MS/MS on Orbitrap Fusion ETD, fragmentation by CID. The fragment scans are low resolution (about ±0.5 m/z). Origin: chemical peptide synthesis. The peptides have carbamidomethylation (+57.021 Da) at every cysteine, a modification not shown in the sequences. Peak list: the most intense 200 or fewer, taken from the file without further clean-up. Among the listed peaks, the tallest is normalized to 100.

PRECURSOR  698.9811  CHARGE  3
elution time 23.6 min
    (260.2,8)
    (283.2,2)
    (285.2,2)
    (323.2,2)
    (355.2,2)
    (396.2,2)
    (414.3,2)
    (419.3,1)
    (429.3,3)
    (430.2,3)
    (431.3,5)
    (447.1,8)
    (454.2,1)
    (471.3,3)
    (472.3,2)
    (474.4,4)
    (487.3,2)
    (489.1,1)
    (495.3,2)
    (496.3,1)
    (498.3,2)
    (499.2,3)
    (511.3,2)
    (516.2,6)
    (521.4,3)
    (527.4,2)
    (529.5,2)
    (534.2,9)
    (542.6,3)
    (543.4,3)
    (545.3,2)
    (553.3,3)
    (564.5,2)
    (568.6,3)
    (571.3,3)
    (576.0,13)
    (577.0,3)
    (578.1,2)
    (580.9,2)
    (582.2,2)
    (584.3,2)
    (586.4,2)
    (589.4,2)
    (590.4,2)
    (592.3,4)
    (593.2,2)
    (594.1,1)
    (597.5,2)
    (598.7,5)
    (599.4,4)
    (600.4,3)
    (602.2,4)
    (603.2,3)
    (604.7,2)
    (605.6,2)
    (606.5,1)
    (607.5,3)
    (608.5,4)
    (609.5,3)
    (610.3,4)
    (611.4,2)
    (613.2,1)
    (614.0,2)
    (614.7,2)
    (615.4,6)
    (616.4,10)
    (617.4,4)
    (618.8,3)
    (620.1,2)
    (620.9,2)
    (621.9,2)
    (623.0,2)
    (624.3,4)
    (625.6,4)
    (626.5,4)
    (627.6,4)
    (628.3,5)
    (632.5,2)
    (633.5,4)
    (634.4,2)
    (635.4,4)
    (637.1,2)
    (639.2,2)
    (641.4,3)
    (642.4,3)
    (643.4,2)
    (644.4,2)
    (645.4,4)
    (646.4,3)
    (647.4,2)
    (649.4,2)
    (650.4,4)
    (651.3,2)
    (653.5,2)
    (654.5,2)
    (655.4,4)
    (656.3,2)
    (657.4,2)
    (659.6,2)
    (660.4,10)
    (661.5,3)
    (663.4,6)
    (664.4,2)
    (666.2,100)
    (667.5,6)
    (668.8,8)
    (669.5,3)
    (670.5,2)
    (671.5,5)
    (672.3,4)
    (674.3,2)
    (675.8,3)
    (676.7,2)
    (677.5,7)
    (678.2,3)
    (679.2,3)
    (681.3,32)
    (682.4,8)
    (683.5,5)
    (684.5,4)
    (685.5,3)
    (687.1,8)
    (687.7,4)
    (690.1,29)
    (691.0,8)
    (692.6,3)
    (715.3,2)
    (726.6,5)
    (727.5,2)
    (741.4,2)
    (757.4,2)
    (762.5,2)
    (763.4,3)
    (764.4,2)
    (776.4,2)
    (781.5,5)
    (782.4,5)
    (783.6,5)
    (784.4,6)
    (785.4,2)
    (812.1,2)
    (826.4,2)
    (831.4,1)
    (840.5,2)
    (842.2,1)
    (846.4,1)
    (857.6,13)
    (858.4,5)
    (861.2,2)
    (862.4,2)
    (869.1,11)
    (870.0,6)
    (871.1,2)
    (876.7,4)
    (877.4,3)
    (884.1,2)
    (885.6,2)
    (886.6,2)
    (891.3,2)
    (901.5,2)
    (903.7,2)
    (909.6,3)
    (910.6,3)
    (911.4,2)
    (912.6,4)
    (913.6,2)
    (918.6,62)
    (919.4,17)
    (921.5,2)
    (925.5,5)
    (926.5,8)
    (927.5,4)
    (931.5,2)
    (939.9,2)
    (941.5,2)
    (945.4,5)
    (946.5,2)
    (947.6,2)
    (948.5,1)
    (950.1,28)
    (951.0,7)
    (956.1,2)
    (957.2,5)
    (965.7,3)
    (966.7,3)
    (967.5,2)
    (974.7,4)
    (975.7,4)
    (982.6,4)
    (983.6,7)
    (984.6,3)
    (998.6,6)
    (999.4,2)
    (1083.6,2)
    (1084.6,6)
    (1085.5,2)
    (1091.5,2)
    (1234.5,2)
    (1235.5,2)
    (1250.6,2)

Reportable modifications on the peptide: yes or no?
No modifications to list.

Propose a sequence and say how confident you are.
#1 VPGQFDDADSSDSENRDLK 99%

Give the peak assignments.
260.2 y2; 645.4 y5; 576.0 y10²⁺; 668.8 y12²⁺; 857.6 y15²⁺; 950.1 y17²⁺; 666.2 y18³⁺; 945.4 b9; 1234.5 b12; 918.6 b17²⁺; 616.4 a6; 946.5 b9 M+1; 1235.5 b12 M+1